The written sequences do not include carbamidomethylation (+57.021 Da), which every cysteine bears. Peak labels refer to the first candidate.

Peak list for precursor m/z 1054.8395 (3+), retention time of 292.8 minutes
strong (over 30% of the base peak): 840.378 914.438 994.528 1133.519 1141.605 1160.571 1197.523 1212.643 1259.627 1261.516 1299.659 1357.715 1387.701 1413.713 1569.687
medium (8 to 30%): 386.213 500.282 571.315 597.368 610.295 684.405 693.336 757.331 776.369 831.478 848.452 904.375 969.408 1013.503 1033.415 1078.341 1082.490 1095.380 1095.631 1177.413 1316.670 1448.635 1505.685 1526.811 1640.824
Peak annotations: 610.295 = y5, 757.331 = y6 +M(+15.99), 904.375 = y7 +M(+15.99), 1033.415 = y8 +E, 1261.516 = y10 +DL, 693.336 = y6-CH4SO, 969.408 = y8-CH4SO, 1082.490 = y9-CH4SO, 1197.523 = y10-CH4SO, 1569.687 = y14-CH4SO, 571.315 = b6-H2O, 684.405 = b7-H2O
Possible sequences:
  ASLFGLLSGGTGQGLGIGESVDLEM(+15.99)M(+15.99)GNTYR - 60%
Measured neutral mass: 3161.497 Da

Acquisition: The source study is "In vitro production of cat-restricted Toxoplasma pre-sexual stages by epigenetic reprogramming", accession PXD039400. The study's record names Homo sapiens and Toxoplasma gondii RH. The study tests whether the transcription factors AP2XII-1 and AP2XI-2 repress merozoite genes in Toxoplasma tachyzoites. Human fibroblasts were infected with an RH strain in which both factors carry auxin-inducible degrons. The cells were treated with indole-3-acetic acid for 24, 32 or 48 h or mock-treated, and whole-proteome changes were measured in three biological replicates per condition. Protease used: trypsin. MS/MS acquired on Q Exactive HF.